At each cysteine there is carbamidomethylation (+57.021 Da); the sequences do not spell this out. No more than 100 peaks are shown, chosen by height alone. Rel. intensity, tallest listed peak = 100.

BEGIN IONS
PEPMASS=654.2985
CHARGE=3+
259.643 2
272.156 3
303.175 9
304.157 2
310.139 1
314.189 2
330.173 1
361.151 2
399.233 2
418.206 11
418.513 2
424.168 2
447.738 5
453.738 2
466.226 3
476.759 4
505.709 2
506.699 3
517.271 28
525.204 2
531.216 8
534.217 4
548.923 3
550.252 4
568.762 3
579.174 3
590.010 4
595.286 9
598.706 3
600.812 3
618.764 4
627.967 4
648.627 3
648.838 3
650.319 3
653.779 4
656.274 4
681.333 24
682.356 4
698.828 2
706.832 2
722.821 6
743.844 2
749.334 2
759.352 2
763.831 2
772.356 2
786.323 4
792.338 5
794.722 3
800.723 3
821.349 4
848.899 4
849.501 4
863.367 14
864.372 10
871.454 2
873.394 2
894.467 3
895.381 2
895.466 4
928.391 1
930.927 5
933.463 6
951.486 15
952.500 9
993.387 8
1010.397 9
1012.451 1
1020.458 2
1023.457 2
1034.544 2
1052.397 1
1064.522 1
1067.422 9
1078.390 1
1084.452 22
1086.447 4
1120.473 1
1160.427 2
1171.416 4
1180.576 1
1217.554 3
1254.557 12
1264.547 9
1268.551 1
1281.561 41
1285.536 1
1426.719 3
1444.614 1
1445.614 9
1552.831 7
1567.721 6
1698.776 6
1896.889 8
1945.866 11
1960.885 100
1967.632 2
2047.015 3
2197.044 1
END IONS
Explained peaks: 303.175 = y2+, 418.206 = y3+, 517.271 = y4+, 894.467 = y6+, 447.738 = y6++, 951.486 = y7+, 1567.721 = y12+, 848.899 = y13++, 531.216 = b4+, 792.338 = b6+, 863.367 = b7+, 1010.397 = b8+, 505.709 = b8++, 1067.422 = b9+, 534.217 = b9++, 1281.561 = b10+, 1444.614 = b11+, 722.821 = b11++, 772.356 = b12++, 933.463 = y7-H2O+, 706.832 = y11-H2O++, 993.387 = b8-NH3+, 525.204 = b9-H2O++, 1217.554 = b10-CH4SO+, 1264.547 = b10-NH3+, 763.831 = b12-NH3++, 821.349 = b13-NH3++, 648.627 = precursor-NH3+++, 1960.885 = precursor+, 864.372 = b7+ iso1
Putative peptide: TYEHFNAM[Oxidation]GK[hydroxyisobutyryl]YVDQR
How sure: 0.90
Calculated mass: 1959.8785 Da
Precursor error: -2.5 ppm
Bond coverage: 11 of 14
Precursor neutral mass: 1959.874 Da
Stretches of unproven order: T1-Y2, F5-N6, Q14-R15

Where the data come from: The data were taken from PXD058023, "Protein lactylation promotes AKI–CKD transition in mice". The biological material was derived from Mus musculus. Recorded for this sample: material: kidney. Proteins were digested with trypsin. Mass spectrometer used: timsTOF Pro. Where isotope peaks gave a fragment's charge, it was converted to its singly charged m/z.